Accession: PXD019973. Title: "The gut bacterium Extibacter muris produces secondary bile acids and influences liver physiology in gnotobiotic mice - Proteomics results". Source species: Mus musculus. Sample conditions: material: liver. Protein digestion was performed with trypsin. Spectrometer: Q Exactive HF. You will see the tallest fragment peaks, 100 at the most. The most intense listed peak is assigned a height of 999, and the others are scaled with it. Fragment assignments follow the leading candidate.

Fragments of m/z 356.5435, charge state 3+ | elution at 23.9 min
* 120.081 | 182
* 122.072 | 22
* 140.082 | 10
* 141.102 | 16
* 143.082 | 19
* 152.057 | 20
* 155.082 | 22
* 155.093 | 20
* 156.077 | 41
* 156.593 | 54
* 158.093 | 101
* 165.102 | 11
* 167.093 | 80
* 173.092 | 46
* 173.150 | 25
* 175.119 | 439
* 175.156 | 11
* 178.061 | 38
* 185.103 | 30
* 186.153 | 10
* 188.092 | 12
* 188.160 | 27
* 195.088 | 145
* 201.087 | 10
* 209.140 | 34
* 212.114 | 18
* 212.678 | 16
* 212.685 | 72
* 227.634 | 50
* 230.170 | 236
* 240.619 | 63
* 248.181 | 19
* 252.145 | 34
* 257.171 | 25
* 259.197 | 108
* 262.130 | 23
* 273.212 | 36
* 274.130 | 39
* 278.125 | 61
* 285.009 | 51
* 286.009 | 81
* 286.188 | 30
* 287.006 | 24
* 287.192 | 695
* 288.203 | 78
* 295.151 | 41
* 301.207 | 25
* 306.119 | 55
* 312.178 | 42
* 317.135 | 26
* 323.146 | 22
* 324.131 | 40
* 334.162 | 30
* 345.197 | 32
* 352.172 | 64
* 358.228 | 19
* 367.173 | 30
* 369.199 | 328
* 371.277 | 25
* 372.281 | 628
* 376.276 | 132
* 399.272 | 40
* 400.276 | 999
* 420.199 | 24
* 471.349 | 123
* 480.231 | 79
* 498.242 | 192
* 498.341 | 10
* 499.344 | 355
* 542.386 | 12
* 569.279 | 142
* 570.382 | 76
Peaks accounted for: 175.119 (y1 +R) | 312.178 (y2 +H) | 156.593 (y2^2) | 369.199 (y3 +G) | 185.103 (y3^2) | 498.242 (y4 +E) | 569.279 (y5 +A) | 287.192 (b1 +(+229.16)-G) | 400.276 (b2 +L) | 499.344 (b3 +V) | 570.382 (b4 +A) | 158.093 (y1-17) | 295.151 (y2-17) | 352.172 (y3-17) | 480.231 (y4-18) | 240.619 (y4-18^2) | 259.197 (a1) | 372.281 (a2) | 471.349 (a3) | 542.386 (a4) | 167.093 (int. GH-28) | 173.092 (int. AE-28) | 195.088 (int. GH) | 201.087 (int. AE) | 306.119 (int. EGH-18) | 324.131 (int. EGH) | 230.170 (cleaved tag)
Best candidate: (+229.16)-GLVAEGHR
P(correct): 99%
PTMs: a TMT 6/10/11-plex tag on the N-terminus; Formula: C43[13C]4H79N14[15N]O13; Precursor error: +0.0 ppm; Explained intensity: 77%; Backbone bonds with an ion: 7 of 7; Neutral mass: 1066.609 Da; Order taken from the database: none